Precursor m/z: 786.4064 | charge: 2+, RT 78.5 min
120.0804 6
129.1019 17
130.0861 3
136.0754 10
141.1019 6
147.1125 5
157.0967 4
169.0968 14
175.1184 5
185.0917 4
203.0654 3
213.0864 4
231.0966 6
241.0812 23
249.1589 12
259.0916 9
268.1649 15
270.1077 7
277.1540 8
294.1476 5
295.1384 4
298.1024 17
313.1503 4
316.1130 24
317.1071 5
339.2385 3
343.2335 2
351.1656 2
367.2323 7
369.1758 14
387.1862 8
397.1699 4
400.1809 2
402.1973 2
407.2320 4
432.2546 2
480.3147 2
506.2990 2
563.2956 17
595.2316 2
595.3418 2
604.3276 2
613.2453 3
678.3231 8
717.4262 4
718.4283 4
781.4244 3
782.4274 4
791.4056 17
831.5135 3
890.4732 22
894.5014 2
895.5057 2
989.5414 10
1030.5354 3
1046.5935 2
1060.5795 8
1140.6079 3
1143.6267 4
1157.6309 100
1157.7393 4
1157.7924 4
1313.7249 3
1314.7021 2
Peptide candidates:
  EEGVPAVVIDMSGLR	99%
PTMs: none | Chemical formula: C67H114N18O23S | Calculated mass: 1570.8025 Da | Mass error: -2.7 ppm | Intensity explained: 67% | Source protein: Plastin-2 (LCP1, P13796) | Protein positions: 312-326 | Protein's organism: Homo sapiens | Observed mass: 1570.798 Da | Residues the ladder does not order: S12-L14
Interpreted peaks: 175.1184 -> y1, 432.2546 -> y4, 563.2956 -> y5, 678.3231 -> y6, 791.4056 -> y7, 890.4732 -> y8, 989.5414 -> y9, 1060.5795 -> y10, 1157.6309 -> y11, 1313.7249 -> y13, 259.0916 -> b2, 316.1130 -> b3, 1140.6079 -> y11-NH3, 241.0812 -> b2-H2O, 298.1024 -> b3-H2O, 397.1699 -> b4-H2O, 231.0966 -> a2, 129.1019 -> internal GV-CO, 141.1019 -> internal PA-CO, 157.0967 -> internal GV, 169.0968 -> internal PA, 268.1649 -> internal VPA, 367.2323 -> internal VPAV, 480.3147 -> internal PAVVI, 595.3418 -> internal PAVVID

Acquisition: The sample was obtained from Homo sapiens. Recorded for this sample: clinical group: histologically normal; time: adult; material: B cells; extract: basic reversed-phase peptide fractionation; method: basic reversed-phase fractionation, LTQ Orbitrap Elite; fraction: 11. Fragmentation method: HCD.